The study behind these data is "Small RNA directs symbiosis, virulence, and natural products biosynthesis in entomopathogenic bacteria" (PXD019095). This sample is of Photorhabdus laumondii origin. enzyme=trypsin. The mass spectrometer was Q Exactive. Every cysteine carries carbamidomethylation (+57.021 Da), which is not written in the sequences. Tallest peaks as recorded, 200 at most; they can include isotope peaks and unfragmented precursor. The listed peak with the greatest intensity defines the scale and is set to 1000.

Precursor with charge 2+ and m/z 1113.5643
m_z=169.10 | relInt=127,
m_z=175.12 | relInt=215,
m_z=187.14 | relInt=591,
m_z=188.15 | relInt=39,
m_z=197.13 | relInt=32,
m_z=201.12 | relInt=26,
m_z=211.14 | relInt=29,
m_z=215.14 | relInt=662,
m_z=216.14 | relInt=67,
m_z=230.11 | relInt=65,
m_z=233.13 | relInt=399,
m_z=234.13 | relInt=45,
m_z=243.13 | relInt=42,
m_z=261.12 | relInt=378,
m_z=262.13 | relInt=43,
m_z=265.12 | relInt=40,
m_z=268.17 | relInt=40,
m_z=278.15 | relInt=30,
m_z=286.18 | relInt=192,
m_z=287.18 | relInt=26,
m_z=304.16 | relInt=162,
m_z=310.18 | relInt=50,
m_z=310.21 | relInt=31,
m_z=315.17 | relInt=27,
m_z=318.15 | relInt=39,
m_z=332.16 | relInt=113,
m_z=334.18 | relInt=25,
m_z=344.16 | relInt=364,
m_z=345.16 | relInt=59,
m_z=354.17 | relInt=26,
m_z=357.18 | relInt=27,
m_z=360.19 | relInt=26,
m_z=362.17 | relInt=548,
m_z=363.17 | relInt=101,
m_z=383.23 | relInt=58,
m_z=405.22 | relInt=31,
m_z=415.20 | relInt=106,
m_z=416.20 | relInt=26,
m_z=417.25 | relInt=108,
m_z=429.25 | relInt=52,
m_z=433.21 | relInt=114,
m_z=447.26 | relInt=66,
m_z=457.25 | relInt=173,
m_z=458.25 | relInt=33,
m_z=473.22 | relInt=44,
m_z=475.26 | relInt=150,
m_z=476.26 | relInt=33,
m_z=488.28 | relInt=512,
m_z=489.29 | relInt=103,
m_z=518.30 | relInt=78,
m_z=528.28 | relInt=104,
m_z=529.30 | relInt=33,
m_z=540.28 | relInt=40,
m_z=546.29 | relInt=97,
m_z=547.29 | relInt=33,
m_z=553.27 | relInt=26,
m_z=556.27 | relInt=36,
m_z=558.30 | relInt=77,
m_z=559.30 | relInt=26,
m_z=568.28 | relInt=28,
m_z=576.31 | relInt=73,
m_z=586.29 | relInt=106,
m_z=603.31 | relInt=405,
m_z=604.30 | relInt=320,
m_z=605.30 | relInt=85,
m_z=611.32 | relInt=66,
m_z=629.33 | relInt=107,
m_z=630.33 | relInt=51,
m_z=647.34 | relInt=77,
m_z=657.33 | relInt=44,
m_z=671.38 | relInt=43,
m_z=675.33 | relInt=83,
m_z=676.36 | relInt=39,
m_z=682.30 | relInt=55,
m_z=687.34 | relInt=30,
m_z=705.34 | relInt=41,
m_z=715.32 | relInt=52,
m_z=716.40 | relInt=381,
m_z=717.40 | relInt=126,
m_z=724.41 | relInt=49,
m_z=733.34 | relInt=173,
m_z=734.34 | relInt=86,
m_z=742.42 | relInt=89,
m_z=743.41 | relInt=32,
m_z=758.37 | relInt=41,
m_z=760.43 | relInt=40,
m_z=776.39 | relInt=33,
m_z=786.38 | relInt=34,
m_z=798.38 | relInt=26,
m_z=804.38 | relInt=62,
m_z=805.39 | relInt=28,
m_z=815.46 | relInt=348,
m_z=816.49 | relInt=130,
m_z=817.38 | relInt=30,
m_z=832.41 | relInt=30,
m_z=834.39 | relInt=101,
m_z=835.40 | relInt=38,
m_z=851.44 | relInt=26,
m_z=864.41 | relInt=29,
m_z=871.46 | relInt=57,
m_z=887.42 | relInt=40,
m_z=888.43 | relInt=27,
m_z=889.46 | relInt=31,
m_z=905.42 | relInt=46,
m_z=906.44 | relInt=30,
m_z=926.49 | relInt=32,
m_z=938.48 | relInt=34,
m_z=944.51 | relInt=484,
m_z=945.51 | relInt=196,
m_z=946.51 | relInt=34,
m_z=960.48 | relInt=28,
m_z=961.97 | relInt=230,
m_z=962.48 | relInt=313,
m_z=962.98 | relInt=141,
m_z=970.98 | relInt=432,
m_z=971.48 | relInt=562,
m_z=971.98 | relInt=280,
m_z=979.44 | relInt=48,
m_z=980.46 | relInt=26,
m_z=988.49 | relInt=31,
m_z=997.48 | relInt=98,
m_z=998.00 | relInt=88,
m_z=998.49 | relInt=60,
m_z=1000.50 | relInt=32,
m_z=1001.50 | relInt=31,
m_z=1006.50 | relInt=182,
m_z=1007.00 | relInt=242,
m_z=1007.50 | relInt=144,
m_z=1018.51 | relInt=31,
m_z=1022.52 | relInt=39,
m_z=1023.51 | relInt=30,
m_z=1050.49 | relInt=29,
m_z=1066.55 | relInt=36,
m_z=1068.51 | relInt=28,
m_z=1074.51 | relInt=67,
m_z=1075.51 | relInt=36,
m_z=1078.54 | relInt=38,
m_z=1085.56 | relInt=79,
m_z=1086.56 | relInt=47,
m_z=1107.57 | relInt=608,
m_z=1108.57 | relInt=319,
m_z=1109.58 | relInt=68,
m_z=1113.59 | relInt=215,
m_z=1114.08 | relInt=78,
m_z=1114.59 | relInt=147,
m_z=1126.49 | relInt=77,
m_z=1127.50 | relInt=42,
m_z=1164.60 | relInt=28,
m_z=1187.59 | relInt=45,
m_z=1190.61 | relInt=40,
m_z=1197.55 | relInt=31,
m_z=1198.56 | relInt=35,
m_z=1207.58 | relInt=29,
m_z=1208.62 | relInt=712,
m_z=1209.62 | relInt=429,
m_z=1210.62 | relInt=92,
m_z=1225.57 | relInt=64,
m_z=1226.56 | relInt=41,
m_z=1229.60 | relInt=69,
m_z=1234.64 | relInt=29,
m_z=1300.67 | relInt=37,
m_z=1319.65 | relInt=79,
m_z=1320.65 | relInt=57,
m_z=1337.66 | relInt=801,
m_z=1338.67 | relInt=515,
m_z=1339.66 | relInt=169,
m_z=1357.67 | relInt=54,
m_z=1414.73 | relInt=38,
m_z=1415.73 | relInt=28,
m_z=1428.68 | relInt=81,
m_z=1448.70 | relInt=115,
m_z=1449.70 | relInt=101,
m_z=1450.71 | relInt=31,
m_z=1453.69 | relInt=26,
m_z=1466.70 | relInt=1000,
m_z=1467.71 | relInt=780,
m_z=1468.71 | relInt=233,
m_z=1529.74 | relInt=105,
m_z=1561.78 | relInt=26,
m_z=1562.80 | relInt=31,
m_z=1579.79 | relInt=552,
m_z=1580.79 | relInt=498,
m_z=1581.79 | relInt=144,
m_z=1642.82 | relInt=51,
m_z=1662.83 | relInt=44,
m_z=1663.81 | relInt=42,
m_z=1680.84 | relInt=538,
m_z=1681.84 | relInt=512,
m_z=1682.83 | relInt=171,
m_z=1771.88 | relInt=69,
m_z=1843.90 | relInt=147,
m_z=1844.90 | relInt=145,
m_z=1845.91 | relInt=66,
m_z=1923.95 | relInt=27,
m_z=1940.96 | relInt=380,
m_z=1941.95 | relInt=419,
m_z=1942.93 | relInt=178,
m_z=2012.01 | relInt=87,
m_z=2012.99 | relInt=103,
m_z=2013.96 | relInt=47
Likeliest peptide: TIAPYTLEETYEVIDAIER, secure
Mods: none | Calculated monoisotopic mass: 2225.1103 Da | Precursor error: +1.7 ppm | Bond coverage: 17 of 18 | Source protein: Nucleoside triphosphate pyrophosphohydrolase (mazG, A0A6L9JM52) | Location: 31-49 | Species: Photorhabdus laumondii | Measured neutral mass: 2225.114 Da
Fragment annotation: 1466.70 y12 | 1337.66 y11 | 1467.71 y12 M+1 | 1208.62 y10 | 215.14 b2 | 1107.57 y9 | 187.14 a2 | 971.48 y16(2+) M+1 | 1579.79 y13 | 362.17 int(PYT) | 1680.84 y14 | 1338.67 y11 M+1 | 488.28 y4 | 1681.84 y14 M+1 | 1580.79 y13 M+1 | 944.51 y8 | 970.98 y16(2+) | 1209.62 y10 M+1 | 1941.95 y16 M+1 | 603.31 y5 | 233.13 int(PY-28) | 716.40 y6 | 1940.96 y16 | 261.12 int(PY) | 344.16 int(PYT-18) | 815.46 y7 | 604.30 int(PYTLE) | 1108.57 y9 M+1 | 962.48 y16-17(2+) | 971.98 y16(2+) M+2 | 1007.00 y17(2+) M+1 | 1468.71 y12 M+2 | 961.97 y16-18(2+) | 175.12 y1 | 945.51 y8 M+1 | 286.18 b3 | 1006.50 y17(2+) | 1942.93 y16 M+2 | 733.34 int(PYTLEE) | 1682.83 y14 M+2 | 1339.66 y11 M+2 | 304.16 y2 | 475.26 int(PYTL) | 1843.90 y15 | 1844.90 y15 M+1 | 1581.79 y13 M+2 | 1007.50 y17(2+) M+2 | 962.98 y16-17(2+) M+1 | 169.10 int(AP) | 717.40 y6 M+1 | 1448.70 y12-18 | 433.21 int(APYT) | 332.16 int(APY) | 417.25 y3 | 629.33 b6-18 | 586.29 y5-17 | 528.28 b5-18 | 489.29 y4 M+1 | 2012.99 y17 M+1 | 363.17 int(PYT) M+1 | 1449.70 y12-18 M+1 | 997.48 y17-18(2+) | 546.29 b5 | 1210.62 y10 M+2 | 742.42 b7-18 | 998.00 y17-18(2+) M+1 | 2012.01 y17 | 734.34 int(PYTLEE) M+1 | 605.30 int(PYTLE) M+1 | 1319.65 y11-18 | 518.30 a5 | 647.34 b6 | 1109.58 y9 M+2 | 216.14 b2 M+1 | 1845.91 y15 M+2 | 998.49 y17-18(2+) M+2 | 345.16 int(PYT-18) M+1 | 383.23 b4 | 871.46 b8-18 | 1320.65 y11-18 M+1 | 630.33 b6-18 M+1 | 234.13 int(PY-28) M+1 | 1662.83 y14-18 | 262.13 int(PY) M+1 | 1663.81 y14-17 | 243.13 int(LE) | 760.43 b7 | 265.12 int(YT) | 268.17 b3-18 | 1190.61 y10-18 | 188.15 a2 M+1 | 946.51 y8 M+2 | 476.26 int(PYTL) M+1 | 547.29 b5 M+1 | 529.30 b5-18 M+1 | 197.13 b2-18 | 926.49 y8-18 | 1000.50 b9-18 | 743.41 b7-18 M+1 | 1001.50 b9-18 M+1 | 1018.51 b9 | 1450.71 y12-18 M+2 | 1562.80 y13-18 M+1 | 889.46 b8 | 832.41 y14-17(2+) | 1561.78 y13-18 | 287.18 b3 M+1